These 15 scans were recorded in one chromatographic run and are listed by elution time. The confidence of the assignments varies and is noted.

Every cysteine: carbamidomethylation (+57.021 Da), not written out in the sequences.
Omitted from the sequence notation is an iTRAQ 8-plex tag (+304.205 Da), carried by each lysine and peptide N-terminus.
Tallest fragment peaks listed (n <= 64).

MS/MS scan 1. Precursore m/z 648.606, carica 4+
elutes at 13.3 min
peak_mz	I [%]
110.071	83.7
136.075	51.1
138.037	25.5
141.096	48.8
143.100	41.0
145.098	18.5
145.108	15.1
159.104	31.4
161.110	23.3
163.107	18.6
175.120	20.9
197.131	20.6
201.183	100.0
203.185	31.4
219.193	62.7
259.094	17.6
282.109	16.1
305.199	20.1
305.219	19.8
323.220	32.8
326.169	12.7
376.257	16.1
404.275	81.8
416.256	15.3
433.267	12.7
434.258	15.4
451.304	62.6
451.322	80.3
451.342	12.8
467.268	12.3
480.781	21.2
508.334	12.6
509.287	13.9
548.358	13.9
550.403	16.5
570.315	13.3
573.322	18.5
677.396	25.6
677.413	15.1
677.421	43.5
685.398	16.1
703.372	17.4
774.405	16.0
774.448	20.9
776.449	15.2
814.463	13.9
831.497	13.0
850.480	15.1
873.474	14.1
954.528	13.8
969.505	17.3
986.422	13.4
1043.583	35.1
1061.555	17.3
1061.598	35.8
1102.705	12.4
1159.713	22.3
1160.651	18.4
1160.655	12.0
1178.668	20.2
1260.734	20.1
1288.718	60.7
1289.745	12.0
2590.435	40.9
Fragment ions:
451.322,y1 +K
677.413,y3 +PE
814.463,y4 +H
570.315,y7^2+ +PVE
831.497,b4
416.256,b4^2+
480.781,b5^2+ +E
1061.598,b6 +T
1160.655,b7 +V
1288.718,b8 +Q
573.322,b2-NH3
1043.583,b6-H2O
1061.555,b15-H2O^2+
326.169,internal PVE
110.071,imm H
136.075,imm Y
Top hit: RELQETVQYPVEHPEK isolated at M+1
Probability: 0.99
Elemental formula: C101[13C]14H184N30[15N]2O35; Monoisotopic mass: 2589.4012 Da; Backbone bonds with an ion: 9 of 15; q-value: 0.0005

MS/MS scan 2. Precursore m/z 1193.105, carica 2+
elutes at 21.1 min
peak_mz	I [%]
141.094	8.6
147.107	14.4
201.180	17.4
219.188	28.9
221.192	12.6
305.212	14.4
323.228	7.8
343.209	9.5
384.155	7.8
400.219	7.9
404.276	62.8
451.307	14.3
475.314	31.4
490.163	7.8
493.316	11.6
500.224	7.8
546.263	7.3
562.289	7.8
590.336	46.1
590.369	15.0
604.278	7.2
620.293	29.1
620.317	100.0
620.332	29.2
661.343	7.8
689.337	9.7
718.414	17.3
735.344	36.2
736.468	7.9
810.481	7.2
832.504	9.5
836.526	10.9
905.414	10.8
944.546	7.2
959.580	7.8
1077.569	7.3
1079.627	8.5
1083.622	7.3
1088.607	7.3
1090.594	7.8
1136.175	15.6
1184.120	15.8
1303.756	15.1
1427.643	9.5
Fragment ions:
343.209,y3 +PAR
620.317,y6 +GYG
735.344,y7 +N[Deamidated]
404.276,b1 +V
475.314,b2 +A
590.336,b3 +N[Deamidated]
718.414,b4 +Q
546.263,y5-NH3
1184.120,prec-H2O^2+
305.212,tag ion
Top hit: VAN[Deamidated]QLQGEYQLTN[Deamidated]GYGPAR
Probability: 0.60

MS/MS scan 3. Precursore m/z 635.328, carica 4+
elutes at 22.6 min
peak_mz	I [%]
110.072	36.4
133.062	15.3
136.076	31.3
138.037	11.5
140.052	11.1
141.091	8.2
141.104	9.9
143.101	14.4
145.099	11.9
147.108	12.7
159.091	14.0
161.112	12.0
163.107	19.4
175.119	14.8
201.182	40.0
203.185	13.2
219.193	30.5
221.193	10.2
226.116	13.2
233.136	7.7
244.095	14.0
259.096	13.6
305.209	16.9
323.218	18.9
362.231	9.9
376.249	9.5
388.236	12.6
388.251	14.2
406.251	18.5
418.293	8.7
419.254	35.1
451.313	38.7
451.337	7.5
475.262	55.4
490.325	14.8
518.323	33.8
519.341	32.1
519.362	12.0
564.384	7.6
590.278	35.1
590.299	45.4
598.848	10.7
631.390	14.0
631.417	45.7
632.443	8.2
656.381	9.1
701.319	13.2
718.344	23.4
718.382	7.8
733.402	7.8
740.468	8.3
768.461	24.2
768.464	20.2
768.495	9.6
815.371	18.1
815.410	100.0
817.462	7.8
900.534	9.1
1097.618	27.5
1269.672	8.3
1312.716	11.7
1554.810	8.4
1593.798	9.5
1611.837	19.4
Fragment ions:
175.119,y1 +R
475.262,y5
590.299,y6 +N[Deamidated]
718.344,y7 +Q
815.410,y8 +P
419.254,b1 +N
518.323,b2 +V
631.417,b3 +L
768.464,b4 +H
1097.618,b7 +LTN[Deamidated]
598.848,b8^2+ +V
701.319,y7-NH3
1593.798,b12-NH3
490.325,a2
740.468,a4
110.072,imm H
Top hit: NVLHLTN[Deamidated]VDQNGLPQN[Deamidated]GSVGR
Probability: 0.80
Next best: NVLHLTNVDQN[Deamidated]GLPQN[Deamidated]GSVGR (prob. 0.05)
The doubt is over which residue is modified.

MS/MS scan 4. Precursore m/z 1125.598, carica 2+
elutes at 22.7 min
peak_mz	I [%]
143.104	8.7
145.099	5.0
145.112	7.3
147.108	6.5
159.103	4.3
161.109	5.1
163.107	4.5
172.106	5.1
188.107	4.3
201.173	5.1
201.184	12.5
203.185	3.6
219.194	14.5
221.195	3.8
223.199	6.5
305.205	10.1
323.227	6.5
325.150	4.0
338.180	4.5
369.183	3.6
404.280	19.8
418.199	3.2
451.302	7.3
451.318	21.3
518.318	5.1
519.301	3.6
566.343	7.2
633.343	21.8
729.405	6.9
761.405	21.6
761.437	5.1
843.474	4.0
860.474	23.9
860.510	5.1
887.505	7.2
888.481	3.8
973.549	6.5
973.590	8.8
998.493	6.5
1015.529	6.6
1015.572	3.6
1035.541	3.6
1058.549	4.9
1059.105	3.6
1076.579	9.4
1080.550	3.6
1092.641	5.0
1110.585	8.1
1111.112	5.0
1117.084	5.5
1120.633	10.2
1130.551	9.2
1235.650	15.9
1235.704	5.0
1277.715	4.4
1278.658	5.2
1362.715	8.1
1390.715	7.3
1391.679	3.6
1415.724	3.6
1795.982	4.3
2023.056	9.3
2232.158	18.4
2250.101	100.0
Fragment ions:
451.318,y1 +K
566.343,y2 +D
729.405,y3 +Y
1015.529,y6 +QGT
1130.551,y7 +D
1390.715,y9 +LF
404.280,b1 +V
518.318,b2 +N
633.343,b3 +N[Deamidated]
761.405,b4 +Q
860.474,b5 +V
973.549,b6 +L
1120.633,b7 +F
1235.650,b8 +D
998.493,y6-NH3
1117.084,prec-NH3^2+
Top hit: VNN[Deamidated]QVLFDQGTYDK
Probability: 0.85
Next best: VN[Deamidated]NQVLFDQGTYDK (prob. 0.15)
The doubt is over which residue is modified.
Elemental formula: C86[13C]14H156N24[15N]2O32; Monoisotopic mass: 2249.1789 Da; Backbone bonds with an ion: 11 of 13; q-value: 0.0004

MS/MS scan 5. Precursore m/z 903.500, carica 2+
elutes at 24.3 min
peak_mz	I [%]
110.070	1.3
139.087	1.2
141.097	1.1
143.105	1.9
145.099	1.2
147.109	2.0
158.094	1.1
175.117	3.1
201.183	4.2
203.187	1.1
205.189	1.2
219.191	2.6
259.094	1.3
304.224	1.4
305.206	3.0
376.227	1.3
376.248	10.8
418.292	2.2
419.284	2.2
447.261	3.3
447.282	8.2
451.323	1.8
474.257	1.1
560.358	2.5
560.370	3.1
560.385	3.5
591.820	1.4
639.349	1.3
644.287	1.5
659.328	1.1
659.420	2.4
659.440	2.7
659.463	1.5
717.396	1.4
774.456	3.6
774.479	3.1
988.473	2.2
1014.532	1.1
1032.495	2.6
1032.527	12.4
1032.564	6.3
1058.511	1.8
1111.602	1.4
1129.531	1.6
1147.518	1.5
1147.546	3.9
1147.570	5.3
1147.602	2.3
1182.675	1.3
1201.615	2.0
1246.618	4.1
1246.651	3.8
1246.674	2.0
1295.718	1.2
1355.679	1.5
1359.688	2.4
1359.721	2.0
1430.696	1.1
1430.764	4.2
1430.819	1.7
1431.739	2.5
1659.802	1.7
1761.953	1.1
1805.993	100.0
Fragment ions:
175.117,y1 +R
1032.527,y9
1147.570,y10 +N[Deamidated]
1246.618,y11 +V
1359.721,y12 +I
1430.764,y13 +A
376.248,b1 +A
447.282,b2 +A
560.370,b3 +I
659.440,b4 +V
774.456,b5 +N[Deamidated]
158.094,y1-NH3
1014.532,y9-H2O
1129.531,y10-H2O
419.284,a2
1805.993,prec
Top hit: AAIVN[Deamidated]SQTLEEVAR
Probability: 0.80

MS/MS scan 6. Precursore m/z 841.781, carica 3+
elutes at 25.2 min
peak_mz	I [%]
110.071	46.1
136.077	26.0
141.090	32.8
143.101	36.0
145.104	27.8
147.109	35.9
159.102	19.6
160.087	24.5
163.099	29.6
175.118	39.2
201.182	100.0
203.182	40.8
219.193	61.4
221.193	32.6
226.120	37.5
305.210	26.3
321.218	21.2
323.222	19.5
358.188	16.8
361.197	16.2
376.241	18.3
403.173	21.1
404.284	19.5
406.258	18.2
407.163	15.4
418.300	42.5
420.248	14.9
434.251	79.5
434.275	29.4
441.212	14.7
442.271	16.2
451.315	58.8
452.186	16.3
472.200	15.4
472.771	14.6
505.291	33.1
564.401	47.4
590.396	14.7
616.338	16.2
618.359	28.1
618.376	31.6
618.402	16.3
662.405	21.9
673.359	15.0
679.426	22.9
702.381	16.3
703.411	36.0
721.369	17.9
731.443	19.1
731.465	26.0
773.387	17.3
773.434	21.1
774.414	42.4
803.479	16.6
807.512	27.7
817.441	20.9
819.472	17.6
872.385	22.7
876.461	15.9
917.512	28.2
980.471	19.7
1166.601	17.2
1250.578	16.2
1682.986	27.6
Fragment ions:
451.315,y1 +K
564.401,y2 +I
679.426,y3 +D
472.771,y5^2+ +HQ
673.359,y9^2+
434.251,b1 +E
505.291,b2 +A
618.376,b3 +L
731.465,b4 +L
917.512,b6 +AN[Deamidated]
980.471,b15^2+
662.405,y3-NH3
406.258,a1
452.186,internal QDAH
110.071,imm H
305.210,tag ion
Top hit: EALLAN[Deamidated]NFSQDAHQDIK
Probability: 0.65

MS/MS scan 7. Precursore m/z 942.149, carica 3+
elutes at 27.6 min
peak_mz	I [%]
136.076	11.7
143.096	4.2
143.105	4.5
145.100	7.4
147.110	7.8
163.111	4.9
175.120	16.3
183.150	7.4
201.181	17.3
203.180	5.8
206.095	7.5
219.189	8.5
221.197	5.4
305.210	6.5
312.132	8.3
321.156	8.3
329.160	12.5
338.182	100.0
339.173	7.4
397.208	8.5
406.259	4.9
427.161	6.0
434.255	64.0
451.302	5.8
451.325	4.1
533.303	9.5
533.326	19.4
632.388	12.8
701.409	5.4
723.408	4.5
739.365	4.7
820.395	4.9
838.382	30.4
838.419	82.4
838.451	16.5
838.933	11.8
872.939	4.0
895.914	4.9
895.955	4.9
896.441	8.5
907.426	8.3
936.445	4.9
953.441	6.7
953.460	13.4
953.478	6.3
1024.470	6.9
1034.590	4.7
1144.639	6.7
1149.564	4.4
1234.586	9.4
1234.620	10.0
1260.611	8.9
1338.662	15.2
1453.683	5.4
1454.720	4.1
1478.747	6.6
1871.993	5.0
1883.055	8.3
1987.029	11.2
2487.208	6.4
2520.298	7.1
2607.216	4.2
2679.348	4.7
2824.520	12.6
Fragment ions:
175.120,y1 +R
338.182,y2 +Y
838.419,y7
953.441,y8 +N[Deamidated]
1024.470,y9 +A
1234.620,y11 +PI
895.955,y16^2+
434.255,b1 +E
533.326,b2 +V
632.388,b3 +V
739.365,b11^2+
1871.993,b15
1987.029,b16 +N[Deamidated]
2487.208,b21
321.156,y2-NH3
820.395,y7-H2O
701.409,b4-H2O
406.259,a1
397.208,internal PIAN[Deamidated]
136.076,imm Y
305.210,tag ion
Top hit: EVVSISDN[Deamidated]GRDIPIAN[Deamidated]GINTDYR
Probability: 0.75

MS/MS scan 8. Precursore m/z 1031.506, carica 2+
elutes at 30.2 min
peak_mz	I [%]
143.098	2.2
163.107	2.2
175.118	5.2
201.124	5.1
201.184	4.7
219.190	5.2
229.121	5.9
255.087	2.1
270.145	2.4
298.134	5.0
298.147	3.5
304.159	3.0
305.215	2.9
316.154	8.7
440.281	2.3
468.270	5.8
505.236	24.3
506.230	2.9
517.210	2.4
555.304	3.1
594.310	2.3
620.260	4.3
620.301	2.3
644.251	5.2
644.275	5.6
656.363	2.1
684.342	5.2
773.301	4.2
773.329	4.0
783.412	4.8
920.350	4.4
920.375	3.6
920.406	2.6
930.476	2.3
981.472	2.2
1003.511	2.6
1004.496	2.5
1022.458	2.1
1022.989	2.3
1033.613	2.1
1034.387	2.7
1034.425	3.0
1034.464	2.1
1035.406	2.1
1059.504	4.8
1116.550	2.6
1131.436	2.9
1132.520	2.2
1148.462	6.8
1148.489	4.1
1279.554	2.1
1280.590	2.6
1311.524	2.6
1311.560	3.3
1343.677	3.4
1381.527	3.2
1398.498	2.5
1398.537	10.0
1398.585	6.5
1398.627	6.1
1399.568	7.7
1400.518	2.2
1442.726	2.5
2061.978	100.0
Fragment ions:
175.118,y1 +R
304.159,y2 +E
505.236,y4 +SN
620.260,y5 +N[Deamidated]
1132.520,y10
468.270,b1 +Y
555.304,b2 +S
684.342,b3 +E
783.412,b4 +V
930.476,b5 +F
1059.504,b6 +E
1116.550,b7 +G
1343.677,b9 +IN
1442.726,b10 +V
440.281,a1
656.363,a3
1022.989,prec-NH3^2+
2061.978,prec
Top hit: YSEVFEGINVN[Deamidated]SNER
Probability: 0.98
Elemental formula: C82[13C]7H136N23[15N]O32; Monoisotopic mass: 2060.9958 Da; Backbone bonds with an ion: 12 of 14; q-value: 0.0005

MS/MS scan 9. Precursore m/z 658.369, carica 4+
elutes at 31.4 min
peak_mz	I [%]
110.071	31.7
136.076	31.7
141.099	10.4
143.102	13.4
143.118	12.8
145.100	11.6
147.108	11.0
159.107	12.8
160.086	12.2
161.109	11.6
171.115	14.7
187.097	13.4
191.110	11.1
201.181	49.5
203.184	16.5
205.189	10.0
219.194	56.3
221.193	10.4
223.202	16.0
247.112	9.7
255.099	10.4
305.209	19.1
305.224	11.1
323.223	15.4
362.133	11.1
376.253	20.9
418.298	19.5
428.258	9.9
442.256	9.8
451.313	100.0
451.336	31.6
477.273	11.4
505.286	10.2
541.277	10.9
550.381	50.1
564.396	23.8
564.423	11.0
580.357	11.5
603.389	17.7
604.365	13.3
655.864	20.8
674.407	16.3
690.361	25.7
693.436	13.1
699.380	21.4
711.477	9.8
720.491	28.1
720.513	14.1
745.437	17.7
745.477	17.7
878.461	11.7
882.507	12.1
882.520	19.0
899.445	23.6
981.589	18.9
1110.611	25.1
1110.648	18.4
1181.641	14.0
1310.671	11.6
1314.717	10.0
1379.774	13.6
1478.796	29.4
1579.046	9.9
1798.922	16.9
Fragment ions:
451.313,y1 +K
550.381,y2 +V
720.491,y4 +GI
376.253,b1 +A
674.407,b4 +INA
745.437,b5 +A
882.507,b6 +H
981.589,b7 +V
1110.611,b8 +E
1181.641,b9 +A
1310.671,b10 +E
655.864,b10^2+
699.380,b11^2+ +S
899.445,b15^2+
690.361,b11-H2O^2+
1478.796,b12-H2O
110.071,imm H
305.209,tag ion
Top hit: AINAAHVEAESVEN[Deamidated]GIGIVK
Probability: 0.90
Elemental formula: C101[13C]14H192N30[15N]2O37; Monoisotopic mass: 2629.4537 Da; Backbone bonds with an ion: 13 of 19; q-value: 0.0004

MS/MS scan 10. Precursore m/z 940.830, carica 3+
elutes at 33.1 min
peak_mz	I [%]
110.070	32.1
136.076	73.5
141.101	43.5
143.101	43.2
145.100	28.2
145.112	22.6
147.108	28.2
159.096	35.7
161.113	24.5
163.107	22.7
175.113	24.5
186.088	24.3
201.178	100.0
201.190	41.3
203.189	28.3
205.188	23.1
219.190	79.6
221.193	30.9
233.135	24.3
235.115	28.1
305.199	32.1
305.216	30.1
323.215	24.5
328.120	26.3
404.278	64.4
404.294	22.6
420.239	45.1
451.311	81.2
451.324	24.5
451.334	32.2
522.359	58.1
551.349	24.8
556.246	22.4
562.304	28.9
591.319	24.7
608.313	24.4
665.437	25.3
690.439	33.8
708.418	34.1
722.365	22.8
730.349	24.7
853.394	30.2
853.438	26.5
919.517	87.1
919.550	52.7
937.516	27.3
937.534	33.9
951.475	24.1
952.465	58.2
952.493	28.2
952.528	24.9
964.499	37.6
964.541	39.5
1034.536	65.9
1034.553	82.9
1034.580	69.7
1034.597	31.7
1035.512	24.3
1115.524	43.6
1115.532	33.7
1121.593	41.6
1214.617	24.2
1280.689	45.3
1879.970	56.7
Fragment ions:
451.324,y1 +K
522.359,y2 +A
1121.593,y8
951.475,y15^2+
404.278,b1 +V
551.349,b2 +F
919.517,b5 +RPD
1034.553,b6 +N[Deamidated]
591.319,b7^2+ +F
1280.689,b8 +V
Top hit: VFRPDN[Deamidated]FVFGQSGAGNNWAK
Probability: 0.70
Next best: VFR[Deamidated]PDNFVFGQSGAGNNWAK (prob. 0.10)
The doubt is over which residue is modified.

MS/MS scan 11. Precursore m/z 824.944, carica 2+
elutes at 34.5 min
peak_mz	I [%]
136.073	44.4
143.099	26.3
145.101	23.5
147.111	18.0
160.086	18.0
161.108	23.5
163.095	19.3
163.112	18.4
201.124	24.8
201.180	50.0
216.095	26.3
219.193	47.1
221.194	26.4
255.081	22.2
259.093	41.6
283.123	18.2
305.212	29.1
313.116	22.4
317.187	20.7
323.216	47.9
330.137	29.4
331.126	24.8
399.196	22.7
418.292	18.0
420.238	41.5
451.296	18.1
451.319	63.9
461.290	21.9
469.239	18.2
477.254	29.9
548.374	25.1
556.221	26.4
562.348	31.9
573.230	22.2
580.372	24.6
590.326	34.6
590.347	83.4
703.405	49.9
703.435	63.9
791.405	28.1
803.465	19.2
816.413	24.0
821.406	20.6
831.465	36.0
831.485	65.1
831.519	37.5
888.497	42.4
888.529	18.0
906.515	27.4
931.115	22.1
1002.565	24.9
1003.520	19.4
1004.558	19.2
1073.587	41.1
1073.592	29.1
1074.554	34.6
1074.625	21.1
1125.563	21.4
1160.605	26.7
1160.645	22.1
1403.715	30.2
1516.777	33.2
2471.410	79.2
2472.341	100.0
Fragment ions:
420.238,b1 +D
477.254,b2 +G
590.347,b3 +L
703.435,b4 +L
831.485,b5 +Q
888.497,b6 +G
1002.565,b7 +N
1073.587,b8 +A
1160.605,b9 +S
1403.715,b11 +QN[Deamidated]
1516.777,b12 +L
562.348,a3
313.116,internal SQN[Deamidated]-H2O
331.126,internal SQN[Deamidated]
305.212,tag ion
Top hit: DGLLQGNASQN[Deamidated]LI isolated at M+1
Probability: 0.60
Next best: DGLLQGNASQ[Deamidated]NLI isolated at M+1 (prob. 0.25)

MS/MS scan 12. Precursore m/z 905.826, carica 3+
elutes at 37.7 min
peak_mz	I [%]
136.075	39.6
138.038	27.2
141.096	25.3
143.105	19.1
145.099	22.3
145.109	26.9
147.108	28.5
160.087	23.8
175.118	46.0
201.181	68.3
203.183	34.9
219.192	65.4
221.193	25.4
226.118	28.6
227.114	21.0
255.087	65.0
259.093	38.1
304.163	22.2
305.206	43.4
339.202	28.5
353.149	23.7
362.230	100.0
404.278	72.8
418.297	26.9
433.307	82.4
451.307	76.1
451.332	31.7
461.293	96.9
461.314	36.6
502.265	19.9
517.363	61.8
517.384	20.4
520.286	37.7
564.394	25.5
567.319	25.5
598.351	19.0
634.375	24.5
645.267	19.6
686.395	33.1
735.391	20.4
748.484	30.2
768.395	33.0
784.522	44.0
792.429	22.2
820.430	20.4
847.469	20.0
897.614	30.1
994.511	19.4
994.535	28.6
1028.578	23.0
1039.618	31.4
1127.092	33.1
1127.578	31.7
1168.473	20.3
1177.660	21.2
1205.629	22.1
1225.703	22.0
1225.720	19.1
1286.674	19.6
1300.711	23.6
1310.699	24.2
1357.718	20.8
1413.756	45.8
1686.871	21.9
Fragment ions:
175.118,y1 +R
520.286,y4 +PTF
1039.618,y6 +SK
1225.703,y7 +W
1413.756,y9 +GM
1686.871,y12 +ASN[Deamidated]
1127.092,y17^2+
362.230,b1 +G
1300.711,b10
1357.718,b11 +G
433.307,a2
339.202,internal PQL
Top hit: GVPQLLDASN[Deamidated]GMWSKPTFR isolated at M+2
Probability: 0.70
Next best: GVPQ[Deamidated]LLDASNGMWSKPTFR isolated at M+2 (prob. 0.05)

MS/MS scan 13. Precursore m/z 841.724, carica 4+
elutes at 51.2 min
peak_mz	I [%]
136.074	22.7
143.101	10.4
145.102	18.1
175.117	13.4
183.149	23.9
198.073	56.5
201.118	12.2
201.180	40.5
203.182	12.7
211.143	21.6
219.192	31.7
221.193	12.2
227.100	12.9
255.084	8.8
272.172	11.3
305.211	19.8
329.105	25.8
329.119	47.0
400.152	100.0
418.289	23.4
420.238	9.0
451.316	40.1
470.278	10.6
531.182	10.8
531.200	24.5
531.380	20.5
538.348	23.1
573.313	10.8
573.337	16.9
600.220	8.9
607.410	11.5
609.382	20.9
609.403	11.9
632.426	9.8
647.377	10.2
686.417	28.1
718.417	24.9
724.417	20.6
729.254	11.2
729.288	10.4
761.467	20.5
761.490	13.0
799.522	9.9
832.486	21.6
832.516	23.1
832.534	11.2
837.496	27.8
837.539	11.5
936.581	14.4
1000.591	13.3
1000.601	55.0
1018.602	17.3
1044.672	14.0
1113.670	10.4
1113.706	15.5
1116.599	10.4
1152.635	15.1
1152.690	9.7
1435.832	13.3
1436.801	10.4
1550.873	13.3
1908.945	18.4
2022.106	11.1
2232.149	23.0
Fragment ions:
175.117,y1 +R
607.410,y2 +K
1044.672,y6
1435.832,y10
718.417,y10^2+
1550.873,y11 +N[Deamidated]
1908.945,y15
2232.149,y18 +PII
1116.599,y18^2+
418.289,b1 +L
531.380,b2 +L
632.426,b3 +T
761.467,b4 +E
832.516,b5 +A
1018.602,b7 +VS
1000.601,b7-H2O
1113.670,b8-H2O
136.074,imm Y
305.211,tag ion
Top hit: LLTEAVSIPIIGDADN[Deamidated]GYGNPINLKR isolated at M+1
Probability: 0.90
Elemental formula: C136[13C]14H248N38[15N]2O46; Monoisotopic mass: 3361.8707 Da; Backbone bonds with an ion: 13 of 25

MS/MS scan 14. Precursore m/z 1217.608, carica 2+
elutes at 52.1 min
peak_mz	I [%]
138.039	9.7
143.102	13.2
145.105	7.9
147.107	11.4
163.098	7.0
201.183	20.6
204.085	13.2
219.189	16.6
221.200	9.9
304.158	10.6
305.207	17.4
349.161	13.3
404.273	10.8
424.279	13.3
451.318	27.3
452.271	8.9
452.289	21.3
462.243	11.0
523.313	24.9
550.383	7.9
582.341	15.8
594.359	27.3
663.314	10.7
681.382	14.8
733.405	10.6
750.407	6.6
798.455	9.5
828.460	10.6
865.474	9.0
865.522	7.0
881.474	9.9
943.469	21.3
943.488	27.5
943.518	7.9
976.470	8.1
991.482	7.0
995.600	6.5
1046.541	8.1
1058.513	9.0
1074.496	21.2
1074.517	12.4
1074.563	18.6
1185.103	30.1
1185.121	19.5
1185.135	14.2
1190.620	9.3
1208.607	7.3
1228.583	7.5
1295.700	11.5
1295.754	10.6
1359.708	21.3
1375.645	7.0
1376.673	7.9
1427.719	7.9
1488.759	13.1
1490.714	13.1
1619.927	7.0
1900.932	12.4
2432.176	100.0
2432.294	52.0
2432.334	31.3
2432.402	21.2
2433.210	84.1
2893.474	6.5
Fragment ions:
451.318,y1 +K
1359.708,y9
1490.714,y10 +M
991.482,y15^2+
452.289,b1 +F
523.313,b2 +A
594.359,b3 +A
681.382,b4 +S
828.460,b5 +F
943.488,b6 +D
1074.517,b7 +M
1228.583,b9 +PG
1375.645,b10 +F
1488.759,b11 +L
881.474,y5-CH4SO
1295.700,y9-CH4SO
424.279,a1
1208.607,prec-NH3^2+
2433.210,prec
Top hit: FAASFDMPGFLMSEM[Oxidation]K isolated at M+1
Probability: 0.55
Next best: FAASFDMPGFLM[Oxidation]SEMK isolated at M+1 (prob. 0.45)
The doubt is over which residue is modified.

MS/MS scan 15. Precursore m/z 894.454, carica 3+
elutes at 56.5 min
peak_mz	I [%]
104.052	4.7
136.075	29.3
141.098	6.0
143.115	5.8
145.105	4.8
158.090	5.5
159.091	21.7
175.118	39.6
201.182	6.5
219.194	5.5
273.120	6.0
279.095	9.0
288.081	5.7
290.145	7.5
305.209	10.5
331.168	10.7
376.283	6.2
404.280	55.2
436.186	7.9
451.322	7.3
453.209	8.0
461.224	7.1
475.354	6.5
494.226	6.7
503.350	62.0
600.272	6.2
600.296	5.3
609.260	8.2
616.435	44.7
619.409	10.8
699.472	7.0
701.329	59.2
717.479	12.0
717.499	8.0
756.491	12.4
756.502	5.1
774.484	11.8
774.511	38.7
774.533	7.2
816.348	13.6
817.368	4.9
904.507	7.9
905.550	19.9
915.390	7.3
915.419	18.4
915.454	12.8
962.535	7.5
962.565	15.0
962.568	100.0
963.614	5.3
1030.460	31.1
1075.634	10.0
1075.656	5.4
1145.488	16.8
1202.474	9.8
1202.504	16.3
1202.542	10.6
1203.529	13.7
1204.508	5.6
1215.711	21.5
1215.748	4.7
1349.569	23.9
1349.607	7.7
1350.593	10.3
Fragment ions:
175.118,y1 +R
290.145,y2 +D
453.209,y3 +Y
600.272,y4 +F
701.329,y5 +T
816.348,y6 +D
915.419,y7 +V
1030.460,y8 +D
1145.488,y9 +N[Deamidated]
1202.504,y10 +G
1349.569,y11 +F
404.280,b1 +V
503.350,b2 +V
616.435,b3 +I
717.479,b4 +T
774.511,b5 +G
905.550,b6 +M
962.565,b7 +G
1075.656,b8 +L
158.090,y1-NH3
273.120,y2-NH3
436.186,y3-NH3
699.472,b4-H2O
756.491,b5-H2O
1215.711,b10-H2O
376.283,a1
475.354,a2
288.081,internal GN[Deamidated]D
104.052,imm M
136.075,imm Y
Top hit: VVITGMGLASVFGN[Deamidated]DVDTFYDR
Probability: 0.99
Elemental formula: C113[13C]7H185N28[15N]O38S; Monoisotopic mass: 2680.3361 Da; Backbone bonds with an ion: 19 of 21; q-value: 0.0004

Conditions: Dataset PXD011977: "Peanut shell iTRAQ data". The sample derives from Arachis hypogaea. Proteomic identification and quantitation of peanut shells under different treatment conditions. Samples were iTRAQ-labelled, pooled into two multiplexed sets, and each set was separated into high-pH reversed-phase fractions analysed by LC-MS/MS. Sample details: run type: fraction series; material: shell; extract: high-pH reversed-phase peptide fraction; itraq channels: mixed treatment conditions. The proteins underwent trypsin digestion. Instrument | TripleTOF 5600.